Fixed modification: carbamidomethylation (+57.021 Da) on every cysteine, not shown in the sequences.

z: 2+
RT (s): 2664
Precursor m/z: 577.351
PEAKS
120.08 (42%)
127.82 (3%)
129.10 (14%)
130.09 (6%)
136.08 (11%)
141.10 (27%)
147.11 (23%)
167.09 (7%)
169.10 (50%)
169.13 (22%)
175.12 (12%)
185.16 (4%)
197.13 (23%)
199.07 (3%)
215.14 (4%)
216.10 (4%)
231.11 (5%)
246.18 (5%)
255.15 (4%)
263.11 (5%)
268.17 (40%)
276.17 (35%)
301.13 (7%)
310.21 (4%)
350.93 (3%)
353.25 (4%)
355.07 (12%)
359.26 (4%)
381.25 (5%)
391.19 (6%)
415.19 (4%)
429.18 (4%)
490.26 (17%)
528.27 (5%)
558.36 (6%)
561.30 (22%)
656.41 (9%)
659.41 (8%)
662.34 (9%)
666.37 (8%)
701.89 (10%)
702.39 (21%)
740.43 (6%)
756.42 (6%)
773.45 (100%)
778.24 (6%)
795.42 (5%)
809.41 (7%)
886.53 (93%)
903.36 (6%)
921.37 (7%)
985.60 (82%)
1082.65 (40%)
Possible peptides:
* APVINTAQLVK [0.99]
Chemical formula: C52H92N14O15
Bond coverage: 9 of 10
Species: Paramecium tetraurelia
Measured neutral mass: 1152.687 Da
Stretches of unproven order: A7-Q8
Peak identities:
- 773.45: y7
- 886.53: y8
- 985.60: y9
- 169.10: b2
- 268.17: b3
- 1082.65: y10
- 141.10: a2
- 197.13: internal-PV
- 147.11: y1
- 169.13: internal-PV-CO
- 129.10: y1-H2O
- 659.41: y6
- 558.36: y5
- 756.42: y7-NH3
- 130.09: y1-NH3
- 381.25: b4
- 246.18: y2
- 216.10: internal-NT
- 353.25: a4
- 359.26: y3
- 310.21: internal-PVI

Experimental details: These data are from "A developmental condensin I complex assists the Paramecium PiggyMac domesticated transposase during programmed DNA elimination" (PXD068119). The sample derives from Paramecium tetraurelia. Protease used: trypsin. Analysis was carried out on timsTOF Pro 2.